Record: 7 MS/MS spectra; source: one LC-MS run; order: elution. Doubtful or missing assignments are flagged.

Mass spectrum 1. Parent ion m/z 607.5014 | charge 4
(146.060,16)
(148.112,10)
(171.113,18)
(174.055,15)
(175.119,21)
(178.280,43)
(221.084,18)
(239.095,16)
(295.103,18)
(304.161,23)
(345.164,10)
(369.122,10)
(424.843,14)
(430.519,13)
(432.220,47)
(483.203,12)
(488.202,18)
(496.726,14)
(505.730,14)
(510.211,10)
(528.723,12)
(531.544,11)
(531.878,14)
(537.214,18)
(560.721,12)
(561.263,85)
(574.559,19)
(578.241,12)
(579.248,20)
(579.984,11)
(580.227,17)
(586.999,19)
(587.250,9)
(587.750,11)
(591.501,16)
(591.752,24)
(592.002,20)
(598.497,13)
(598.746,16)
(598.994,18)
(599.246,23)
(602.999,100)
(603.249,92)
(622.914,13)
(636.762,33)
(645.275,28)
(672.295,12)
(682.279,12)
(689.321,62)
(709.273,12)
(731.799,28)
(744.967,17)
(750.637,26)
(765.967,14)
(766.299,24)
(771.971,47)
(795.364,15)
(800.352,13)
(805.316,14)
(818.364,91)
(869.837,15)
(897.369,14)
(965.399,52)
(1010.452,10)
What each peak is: no assignments
Peptide: none found

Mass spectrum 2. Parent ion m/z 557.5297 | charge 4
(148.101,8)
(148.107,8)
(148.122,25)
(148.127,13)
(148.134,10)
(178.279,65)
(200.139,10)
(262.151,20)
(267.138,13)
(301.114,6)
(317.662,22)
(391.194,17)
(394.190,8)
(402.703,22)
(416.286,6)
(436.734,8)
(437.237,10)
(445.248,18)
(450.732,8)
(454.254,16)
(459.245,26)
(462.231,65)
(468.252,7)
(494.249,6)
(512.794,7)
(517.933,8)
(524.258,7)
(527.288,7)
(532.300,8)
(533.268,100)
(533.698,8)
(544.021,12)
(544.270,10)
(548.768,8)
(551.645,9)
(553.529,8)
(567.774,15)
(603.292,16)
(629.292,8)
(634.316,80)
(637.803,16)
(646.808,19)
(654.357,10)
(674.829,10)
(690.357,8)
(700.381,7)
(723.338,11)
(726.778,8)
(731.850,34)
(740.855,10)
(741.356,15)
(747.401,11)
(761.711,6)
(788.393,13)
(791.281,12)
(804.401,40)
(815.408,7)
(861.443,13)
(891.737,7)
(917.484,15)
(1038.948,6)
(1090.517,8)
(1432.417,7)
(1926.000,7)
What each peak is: 262.151 (y2), 391.194 (y3), 462.231 (y4), 533.268 (y5), 267.138 (y5²⁺), 634.316 (y6), 317.662 (y6²⁺), 747.401 (y7), 861.443 (y8), 524.258 (y10²⁺), 567.774 (y11²⁺), 603.292 (y12²⁺), 646.808 (y13²⁺), 468.252 (b8²⁺), 740.855 (b14²⁺), 637.803 (y13-H2O²⁺), 690.357 (b6-H2O), 804.401 (b7-H2O), 402.703 (b7-H2O²⁺), 917.484 (b8-H2O), 459.245 (b8-H2O²⁺), 674.829 (b13-H2O²⁺), 731.850 (b14-H2O²⁺), 788.393 (b15-H2O²⁺), 301.114 (internal GEN), 741.356 (b14²⁺ M+1)
Peptide: LEHTINNLSASGENLTAAESR, probability 0.90 or ELHTINNLSASGENLTAAESR, probability 0.10
These differ by one swap of neighbours.

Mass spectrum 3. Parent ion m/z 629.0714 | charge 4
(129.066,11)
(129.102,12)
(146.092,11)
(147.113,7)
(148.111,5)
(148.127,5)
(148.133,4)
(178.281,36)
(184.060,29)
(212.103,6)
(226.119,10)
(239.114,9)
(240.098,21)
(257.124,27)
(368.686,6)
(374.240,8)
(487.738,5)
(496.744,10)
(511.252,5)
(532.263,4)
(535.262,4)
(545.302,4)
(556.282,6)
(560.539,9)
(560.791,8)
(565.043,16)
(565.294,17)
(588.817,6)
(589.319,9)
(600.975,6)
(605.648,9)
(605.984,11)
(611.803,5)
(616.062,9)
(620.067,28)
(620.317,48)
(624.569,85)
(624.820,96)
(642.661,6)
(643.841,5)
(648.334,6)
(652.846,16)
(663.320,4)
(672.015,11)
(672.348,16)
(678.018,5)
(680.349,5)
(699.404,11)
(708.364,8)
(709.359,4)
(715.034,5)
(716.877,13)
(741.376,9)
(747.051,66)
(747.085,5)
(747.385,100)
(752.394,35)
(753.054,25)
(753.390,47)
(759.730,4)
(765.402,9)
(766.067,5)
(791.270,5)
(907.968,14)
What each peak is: no assignments
Peptide: none found

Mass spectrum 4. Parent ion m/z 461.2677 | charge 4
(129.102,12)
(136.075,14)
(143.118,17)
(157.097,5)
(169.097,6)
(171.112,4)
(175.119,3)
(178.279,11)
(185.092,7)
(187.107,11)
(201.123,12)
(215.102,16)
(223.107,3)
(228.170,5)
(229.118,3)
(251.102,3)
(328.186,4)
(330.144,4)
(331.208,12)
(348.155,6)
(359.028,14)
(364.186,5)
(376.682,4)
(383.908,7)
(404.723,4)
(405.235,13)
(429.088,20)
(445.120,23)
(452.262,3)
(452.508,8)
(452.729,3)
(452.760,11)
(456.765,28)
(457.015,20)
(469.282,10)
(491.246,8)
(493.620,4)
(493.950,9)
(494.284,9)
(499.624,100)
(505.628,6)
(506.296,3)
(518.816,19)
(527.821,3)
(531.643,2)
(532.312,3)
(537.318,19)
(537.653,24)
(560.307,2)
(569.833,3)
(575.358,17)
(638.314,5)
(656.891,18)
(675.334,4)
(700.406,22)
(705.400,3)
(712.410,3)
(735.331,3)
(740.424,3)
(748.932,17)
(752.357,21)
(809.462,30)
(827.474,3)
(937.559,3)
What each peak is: 175.119 (y1), 331.208 (y3), 827.474 (y8), 527.821 (y10²⁺), 505.628 (y14³⁺), 215.102 (b2), 328.186 (b3), 675.334 (b6), 712.410 (y7-H2O), 809.462 (y8-H2O), 405.235 (y8-H2O²⁺), 937.559 (y9-H2O), 469.282 (y9-H2O²⁺), 518.816 (y10-H2O²⁺), 575.358 (y11-H2O²⁺), 656.891 (y12-H2O²⁺), 700.406 (y13-H2O²⁺), 748.932 (y14-H2O²⁺), 187.107 (a2), 456.765 (p-H2O⁴⁺), 457.015 (p-NH3⁴⁺), 330.144 (internal PSY-H2O), 348.155 (internal PSY), 364.186 (internal SYL), 560.307 (internal PSYLV), 136.075 (imm. Y)
Peptide: VDIPSYLVKPGQTIGVR, probability 0.90

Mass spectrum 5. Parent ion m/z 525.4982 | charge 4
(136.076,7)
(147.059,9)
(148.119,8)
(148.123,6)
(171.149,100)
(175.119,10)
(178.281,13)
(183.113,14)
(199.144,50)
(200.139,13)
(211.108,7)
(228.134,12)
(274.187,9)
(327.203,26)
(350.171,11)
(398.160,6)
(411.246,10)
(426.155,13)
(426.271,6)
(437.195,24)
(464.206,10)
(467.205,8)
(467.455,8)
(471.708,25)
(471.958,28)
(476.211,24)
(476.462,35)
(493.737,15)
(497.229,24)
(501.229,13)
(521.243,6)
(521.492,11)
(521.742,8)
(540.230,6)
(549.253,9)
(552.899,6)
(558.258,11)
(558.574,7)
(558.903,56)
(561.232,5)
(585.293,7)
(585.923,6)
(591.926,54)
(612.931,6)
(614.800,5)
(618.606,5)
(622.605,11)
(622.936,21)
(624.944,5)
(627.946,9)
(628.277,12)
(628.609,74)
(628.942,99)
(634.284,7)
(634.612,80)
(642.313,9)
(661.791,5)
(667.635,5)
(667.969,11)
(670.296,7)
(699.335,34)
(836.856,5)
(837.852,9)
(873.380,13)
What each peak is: 175.119 (y1), 873.380 (y7), 437.195 (y7²⁺), 493.737 (y8²⁺), 634.284 (y11²⁺), 642.313 (b12²⁺), 521.243 (p-NH3⁴⁺), 136.076 (imm. Y), 521.492 (p-NH3⁴⁺ M+1), 521.742 (p-NH3⁴⁺ M+2)
Peptide: MEKAMQLSHGIGYEEYGR, probability 0.30

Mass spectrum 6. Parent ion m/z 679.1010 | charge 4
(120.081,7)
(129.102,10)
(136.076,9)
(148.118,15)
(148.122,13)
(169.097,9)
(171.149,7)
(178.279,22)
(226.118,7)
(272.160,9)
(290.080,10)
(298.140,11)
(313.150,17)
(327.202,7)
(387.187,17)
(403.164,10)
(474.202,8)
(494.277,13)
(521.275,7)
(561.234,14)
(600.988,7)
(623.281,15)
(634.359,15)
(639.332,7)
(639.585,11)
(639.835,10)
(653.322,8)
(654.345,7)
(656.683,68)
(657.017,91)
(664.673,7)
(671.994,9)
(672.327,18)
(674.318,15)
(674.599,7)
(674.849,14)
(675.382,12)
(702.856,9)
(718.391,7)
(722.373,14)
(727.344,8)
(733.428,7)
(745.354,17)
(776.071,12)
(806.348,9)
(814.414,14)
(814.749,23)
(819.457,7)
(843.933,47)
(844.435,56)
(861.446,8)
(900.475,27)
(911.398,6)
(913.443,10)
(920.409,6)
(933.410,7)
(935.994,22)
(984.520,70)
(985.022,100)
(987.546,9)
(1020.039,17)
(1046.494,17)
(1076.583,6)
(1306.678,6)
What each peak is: no assignments
Peptide: unidentified

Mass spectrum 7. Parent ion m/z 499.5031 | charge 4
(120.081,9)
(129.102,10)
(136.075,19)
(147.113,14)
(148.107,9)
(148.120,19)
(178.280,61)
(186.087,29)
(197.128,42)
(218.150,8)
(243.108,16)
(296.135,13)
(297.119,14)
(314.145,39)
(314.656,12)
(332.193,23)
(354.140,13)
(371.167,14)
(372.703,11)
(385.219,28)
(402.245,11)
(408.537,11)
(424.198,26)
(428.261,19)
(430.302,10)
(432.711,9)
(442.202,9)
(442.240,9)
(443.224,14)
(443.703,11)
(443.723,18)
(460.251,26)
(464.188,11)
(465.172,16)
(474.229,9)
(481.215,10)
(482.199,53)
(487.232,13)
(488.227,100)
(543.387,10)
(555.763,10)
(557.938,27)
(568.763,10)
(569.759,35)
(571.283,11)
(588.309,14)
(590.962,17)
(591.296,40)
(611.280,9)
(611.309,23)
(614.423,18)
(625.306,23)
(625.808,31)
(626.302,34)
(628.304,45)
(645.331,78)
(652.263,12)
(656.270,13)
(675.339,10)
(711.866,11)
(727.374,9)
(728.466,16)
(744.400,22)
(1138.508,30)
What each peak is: no assignments
Peptide: unidentified

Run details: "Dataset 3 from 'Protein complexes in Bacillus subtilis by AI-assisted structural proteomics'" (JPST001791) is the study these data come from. The sample comes from Bacillus subtilis subsp. subtilis str. 168. The sample: strain: 168; material: cells, soluble proteome; treatment: in-cell crosslinking with DSSO; extract: crosslinked peptides enriched by cation exchange and size exclusion chromatography. Protein cleavage by trypsin. Measured on Orbitrap Fusion Lumos.